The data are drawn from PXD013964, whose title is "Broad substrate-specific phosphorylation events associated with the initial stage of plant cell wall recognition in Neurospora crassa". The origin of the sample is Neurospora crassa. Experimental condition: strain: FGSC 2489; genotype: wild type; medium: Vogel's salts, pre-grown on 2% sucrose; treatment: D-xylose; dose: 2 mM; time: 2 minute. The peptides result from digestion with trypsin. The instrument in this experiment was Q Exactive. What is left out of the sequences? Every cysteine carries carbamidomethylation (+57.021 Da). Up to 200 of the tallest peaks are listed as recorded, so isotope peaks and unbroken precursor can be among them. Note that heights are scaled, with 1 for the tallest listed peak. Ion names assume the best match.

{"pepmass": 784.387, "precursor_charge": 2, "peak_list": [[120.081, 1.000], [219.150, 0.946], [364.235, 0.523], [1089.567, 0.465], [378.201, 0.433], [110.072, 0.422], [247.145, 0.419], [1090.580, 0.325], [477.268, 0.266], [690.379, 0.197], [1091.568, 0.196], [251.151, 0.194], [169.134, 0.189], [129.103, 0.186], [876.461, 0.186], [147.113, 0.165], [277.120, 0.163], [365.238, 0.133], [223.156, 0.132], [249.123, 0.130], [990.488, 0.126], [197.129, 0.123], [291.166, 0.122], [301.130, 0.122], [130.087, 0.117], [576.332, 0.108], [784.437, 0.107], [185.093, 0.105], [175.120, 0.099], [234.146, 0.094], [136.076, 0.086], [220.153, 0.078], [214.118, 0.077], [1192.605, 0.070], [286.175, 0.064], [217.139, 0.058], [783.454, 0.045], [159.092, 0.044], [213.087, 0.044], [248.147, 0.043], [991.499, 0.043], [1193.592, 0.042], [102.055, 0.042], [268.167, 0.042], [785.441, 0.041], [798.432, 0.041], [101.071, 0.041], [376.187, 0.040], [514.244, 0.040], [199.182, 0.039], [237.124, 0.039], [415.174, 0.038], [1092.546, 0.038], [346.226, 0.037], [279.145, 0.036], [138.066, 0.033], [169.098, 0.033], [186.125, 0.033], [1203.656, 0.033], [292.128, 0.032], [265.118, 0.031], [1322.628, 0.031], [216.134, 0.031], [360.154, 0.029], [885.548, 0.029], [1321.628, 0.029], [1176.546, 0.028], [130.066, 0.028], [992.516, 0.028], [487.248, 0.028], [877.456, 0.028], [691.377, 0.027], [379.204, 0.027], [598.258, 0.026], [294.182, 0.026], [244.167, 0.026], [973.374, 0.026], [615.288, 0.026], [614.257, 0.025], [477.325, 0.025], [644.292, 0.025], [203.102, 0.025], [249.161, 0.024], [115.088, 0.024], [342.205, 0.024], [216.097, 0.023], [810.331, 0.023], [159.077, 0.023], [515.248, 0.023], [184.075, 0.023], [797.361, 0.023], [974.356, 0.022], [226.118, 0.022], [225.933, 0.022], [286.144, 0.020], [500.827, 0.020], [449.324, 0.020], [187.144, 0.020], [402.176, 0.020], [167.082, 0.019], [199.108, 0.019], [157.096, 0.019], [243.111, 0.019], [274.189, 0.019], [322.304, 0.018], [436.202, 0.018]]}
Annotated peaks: 147.113 (y1 +K) | 234.146 (y2 +S) | 291.166 (y3 +G) | 378.201 (y4 +S) | 477.268 (y5 +V) | 576.332 (y6 +V) | 690.379 (y7 +N) | 876.461 (y8 +W) | 990.488 (y9 +N) | 1091.568 (y10 +T) | 1192.605 (y11 +T) | 1321.628 (y12 +E) | 247.145 (b2 +VF) | 376.187 (b3 +E) | 129.103 (y1-H2O) | 130.087 (y1-NH3) | 216.134 (y2-H2O) | 487.248 (y9-NH3^2+) | 219.150 (a2) | 185.093 (internal TT-H2O) | 186.125 (internal NV-CO) | 203.102 (internal TT) | 214.118 (internal NV) | 216.097 (internal TN) | 249.123 (internal FE-CO) | 268.167 (internal VVS-H2O) | 277.120 (internal FE) | 286.175 (internal VVS) | 301.130 (internal NW) | 402.176 (internal TNW) | 415.174 (internal NWN) | 514.244 (internal NWNV) | 102.055 (immonium E) | 120.081 (immonium F) | 159.092 (immonium W) | 220.153 (a2 iso1) | 248.147 (b2 iso1) | 379.204 (y4 iso1) | 515.248 (internal NWNV iso1) | 691.377 (y7 iso1) | 991.499 (y9 iso1) | 1322.628 (y12 iso1)
Candidate peptides:
#1 VFETTNWNVVSGSK [0.99]
Modified residues: none
Elemental formula: C70H106N18O23
Share of listed intensity explained: 58%
Bond coverage: 12 of 13
Organism: Neurospora crassa
Observed mass: 1566.759 Da
Stretches of unproven order: V1-F2